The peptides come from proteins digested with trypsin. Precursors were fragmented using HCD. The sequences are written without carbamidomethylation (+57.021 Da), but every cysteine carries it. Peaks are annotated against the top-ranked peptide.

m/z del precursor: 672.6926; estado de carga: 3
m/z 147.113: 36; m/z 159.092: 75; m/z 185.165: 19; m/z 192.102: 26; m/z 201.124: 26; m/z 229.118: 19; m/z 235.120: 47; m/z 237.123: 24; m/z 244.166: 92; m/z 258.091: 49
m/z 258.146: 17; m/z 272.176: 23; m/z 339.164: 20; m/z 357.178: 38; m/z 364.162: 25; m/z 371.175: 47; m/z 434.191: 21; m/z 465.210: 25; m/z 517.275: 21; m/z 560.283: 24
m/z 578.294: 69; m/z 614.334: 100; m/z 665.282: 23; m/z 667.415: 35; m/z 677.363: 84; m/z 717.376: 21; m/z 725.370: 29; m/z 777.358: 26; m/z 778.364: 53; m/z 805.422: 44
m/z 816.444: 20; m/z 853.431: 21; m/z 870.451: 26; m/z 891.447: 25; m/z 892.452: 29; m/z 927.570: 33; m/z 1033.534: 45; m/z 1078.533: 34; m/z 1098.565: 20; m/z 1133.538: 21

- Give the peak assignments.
  - 147.113: y1 +K
- 244.166: y2 +P
- 614.334: y5 +PCI
- 870.451: y7 +QQ
- 1098.565: y9 +DL
- 235.120: b2 +PH
- 364.162: b3 +E
- 465.210: b4 +T
- 578.294: b5 +L
- 677.363: b6 +V
- 805.422: b7 +Q
- 1033.534: b9 +LD
- 725.370: y6-NH3
- 853.431: y7-NH3
- 560.283: b5-H2O
- 201.124: internal LD-CO
- 229.118: internal LD
- 258.091: internal PC
- 357.178: internal QLD
- 371.175: internal PCI

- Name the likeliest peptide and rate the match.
  - PHETLVQLDLQQPCIPK: 0.99

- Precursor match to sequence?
  Using the theoretical m/z of 672.6909, one obtains an error of +2.5 ppm.

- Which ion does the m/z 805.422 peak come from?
  The peak at m/z 805.422 is b7: the first 7 residues (PHETLVQ), charge 1+.

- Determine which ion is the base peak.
  The peak at m/z 614.334 comes from y5, that is, the last 5 residues (PCIPK), charge 1+.

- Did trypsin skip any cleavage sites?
  Missed sites: 0.